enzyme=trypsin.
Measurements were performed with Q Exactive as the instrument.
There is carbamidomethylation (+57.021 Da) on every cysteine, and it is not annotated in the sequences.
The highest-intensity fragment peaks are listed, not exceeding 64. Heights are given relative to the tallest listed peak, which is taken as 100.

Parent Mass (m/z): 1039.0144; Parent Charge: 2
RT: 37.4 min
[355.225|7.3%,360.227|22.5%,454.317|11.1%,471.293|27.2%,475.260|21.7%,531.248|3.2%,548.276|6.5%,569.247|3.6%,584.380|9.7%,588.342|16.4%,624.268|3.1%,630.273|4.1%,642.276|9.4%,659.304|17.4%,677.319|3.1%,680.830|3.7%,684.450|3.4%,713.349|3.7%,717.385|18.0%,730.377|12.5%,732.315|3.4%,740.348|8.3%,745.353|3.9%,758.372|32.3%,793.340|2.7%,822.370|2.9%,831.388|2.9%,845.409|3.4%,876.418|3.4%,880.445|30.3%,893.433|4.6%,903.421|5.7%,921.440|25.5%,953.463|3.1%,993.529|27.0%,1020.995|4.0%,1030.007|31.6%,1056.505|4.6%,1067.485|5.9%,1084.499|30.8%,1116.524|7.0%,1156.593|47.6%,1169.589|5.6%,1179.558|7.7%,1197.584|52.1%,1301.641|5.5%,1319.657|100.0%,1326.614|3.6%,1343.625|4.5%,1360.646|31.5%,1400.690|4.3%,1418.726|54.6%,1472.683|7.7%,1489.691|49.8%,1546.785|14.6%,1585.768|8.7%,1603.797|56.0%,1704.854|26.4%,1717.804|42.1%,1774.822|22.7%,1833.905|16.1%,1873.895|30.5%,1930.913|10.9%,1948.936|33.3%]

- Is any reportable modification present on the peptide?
  No, none to report.

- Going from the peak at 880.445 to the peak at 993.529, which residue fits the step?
  Subtraction gives 113.084, which matches the residue mass of leucine or isoleucine (L/I) (113.084).

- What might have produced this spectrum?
  KDETGQVYYLYEIDGVGK [secure, 99%]

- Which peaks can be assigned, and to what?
  y4 360.227 | y6 588.342 | y7 717.385 | y8 880.445 | y9 993.529 | y10 1156.593 | y11 1319.657 | y12 1418.726 | y13 1546.785 | y14 1603.797 | y15 1704.854 | y16 1833.905 | y17 1948.936 | b5 531.248 | b6 659.304 | b7 758.372 | b8 921.440 | b9 1084.499 | b10 1197.584 | b11 1360.646 | b11^2 680.830 | b12 1489.691 | b12^2 745.353 | b14 1717.804 | b15 1774.822 | b16 1873.895 | b17 1930.913 | y11-H2O 1301.641 | b6-NH3 642.276 | b8-H2O 903.421 | b9-NH3 1067.485 | b11-NH3 1343.625 | b13-NH3 1585.768 | a7 730.377 | a9 1056.505 | a10 1169.589 | parent-H2O^2 1030.007

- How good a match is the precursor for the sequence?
  Theoretical m/z 1039.0099; mass error +4.4 ppm.

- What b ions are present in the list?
  b5, b6, b7, b8, b9, b10, b11, b12, b14, b15, b16 and b17.